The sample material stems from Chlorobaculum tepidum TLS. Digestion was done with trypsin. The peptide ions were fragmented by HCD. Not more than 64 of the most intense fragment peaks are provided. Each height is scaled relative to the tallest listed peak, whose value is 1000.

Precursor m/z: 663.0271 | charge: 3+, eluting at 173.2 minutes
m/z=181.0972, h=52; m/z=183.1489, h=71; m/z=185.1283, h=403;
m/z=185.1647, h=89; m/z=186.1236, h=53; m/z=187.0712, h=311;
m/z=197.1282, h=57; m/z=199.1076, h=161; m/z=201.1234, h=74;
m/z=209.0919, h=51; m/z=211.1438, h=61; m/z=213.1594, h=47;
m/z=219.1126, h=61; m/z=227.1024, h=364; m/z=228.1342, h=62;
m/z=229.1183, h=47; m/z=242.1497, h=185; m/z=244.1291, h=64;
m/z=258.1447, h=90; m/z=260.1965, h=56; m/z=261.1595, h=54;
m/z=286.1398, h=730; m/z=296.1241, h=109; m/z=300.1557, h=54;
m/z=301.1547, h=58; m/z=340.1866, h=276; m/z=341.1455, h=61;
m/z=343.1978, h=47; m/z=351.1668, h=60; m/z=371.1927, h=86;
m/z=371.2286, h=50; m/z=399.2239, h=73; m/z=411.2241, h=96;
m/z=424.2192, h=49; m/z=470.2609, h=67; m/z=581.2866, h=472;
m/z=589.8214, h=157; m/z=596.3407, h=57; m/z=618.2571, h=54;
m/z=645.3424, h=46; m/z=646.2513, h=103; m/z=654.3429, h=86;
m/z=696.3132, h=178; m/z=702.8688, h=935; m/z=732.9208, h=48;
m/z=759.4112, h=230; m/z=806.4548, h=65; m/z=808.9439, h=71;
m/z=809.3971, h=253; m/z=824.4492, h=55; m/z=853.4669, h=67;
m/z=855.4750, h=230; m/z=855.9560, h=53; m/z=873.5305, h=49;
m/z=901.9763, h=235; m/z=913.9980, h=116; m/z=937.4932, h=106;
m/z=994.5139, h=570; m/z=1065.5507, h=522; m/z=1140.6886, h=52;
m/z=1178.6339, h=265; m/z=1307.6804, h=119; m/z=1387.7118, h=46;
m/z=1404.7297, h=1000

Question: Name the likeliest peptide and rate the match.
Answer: AIGEVLPELAGKLDGFAMR (near certain)

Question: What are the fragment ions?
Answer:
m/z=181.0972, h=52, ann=unassigned; m/z=183.1489, h=71, ann=internal-LP-CO; m/z=185.1283, h=403, ann=b2+;
m/z=185.1647, h=89, ann=internal-VL-CO; m/z=186.1236, h=53, ann=internal-GK; m/z=187.0712, h=311, ann=internal-GE;
m/z=197.1282, h=57, ann=unassigned; m/z=199.1076, h=161, ann=internal-PE-CO; m/z=201.1234, h=74, ann=internal-EV-CO;
m/z=209.0919, h=51, ann=internal-PE-H2O; m/z=211.1438, h=61, ann=internal-LP; m/z=213.1594, h=47, ann=internal-VL;
m/z=219.1126, h=61, ann=internal-FA; m/z=227.1024, h=364, ann=internal-PE; m/z=228.1342, h=62, ann=unassigned;
m/z=229.1183, h=47, ann=internal-EV; m/z=242.1497, h=185, ann=b3+; m/z=244.1291, h=64, ann=unassigned;
m/z=258.1447, h=90, ann=unassigned; m/z=260.1965, h=56, ann=unassigned; m/z=261.1595, h=54, ann=unassigned;
m/z=286.1398, h=730, ann=internal-GEV; m/z=296.1241, h=109, ann=unassigned; m/z=300.1557, h=54, ann=internal-IGE;
m/z=301.1547, h=58, ann=unassigned; m/z=340.1866, h=276, ann=internal-LPE; m/z=341.1455, h=61, ann=unassigned;
m/z=343.1978, h=47, ann=a4+; m/z=351.1668, h=60, ann=unassigned; m/z=371.1927, h=86, ann=b4+;
m/z=371.2286, h=50, ann=unassigned; m/z=399.2239, h=73, ann=internal-IGEV; m/z=411.2241, h=96, ann=internal-PELA;
m/z=424.2192, h=49, ann=unassigned; m/z=470.2609, h=67, ann=b5+; m/z=581.2866, h=472, ann=y5+;
m/z=589.8214, h=157, ann=y11++; m/z=596.3407, h=57, ann=internal-PELAGK; m/z=618.2571, h=54, ann=unassigned;
m/z=645.3424, h=46, ann=y12-H2O++; m/z=646.2513, h=103, ann=unassigned; m/z=654.3429, h=86, ann=y12++;
m/z=696.3132, h=178, ann=y6+; m/z=702.8688, h=935, ann=y13++; m/z=732.9208, h=48, ann=unassigned;
m/z=759.4112, h=230, ann=y14++; m/z=806.4548, h=65, ann=unassigned; m/z=808.9439, h=71, ann=y15++;
m/z=809.3971, h=253, ann=y7+; m/z=824.4492, h=55, ann=unassigned; m/z=853.4669, h=67, ann=unassigned;
m/z=855.4750, h=230, ann=unassigned; m/z=855.9560, h=53, ann=unassigned; m/z=873.5305, h=49, ann=unassigned;
m/z=901.9763, h=235, ann=y17++; m/z=913.9980, h=116, ann=unassigned; m/z=937.4932, h=106, ann=y8+;
m/z=994.5139, h=570, ann=y9+; m/z=1065.5507, h=522, ann=y10+; m/z=1140.6886, h=52, ann=unassigned;
m/z=1178.6339, h=265, ann=y11+; m/z=1307.6804, h=119, ann=y12+; m/z=1387.7118, h=46, ann=y13-NH3+;
m/z=1404.7297, h=1000, ann=y13+

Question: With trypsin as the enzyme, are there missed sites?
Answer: 1 (after K12).

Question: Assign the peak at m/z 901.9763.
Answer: Ion y17++ is the peak at m/z 901.9763: the last 17 residues (GEVLPELAGKLDGFAMR), charge 2+.

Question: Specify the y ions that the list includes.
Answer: y5, y6, y7, y8, y9, y10, y11, y12, y13, y14, y15 and y17.

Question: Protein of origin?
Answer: Glyceraldehyde-3-phosphate dehydrogenase (gapA, Q8KCE2), residues 216 to 234.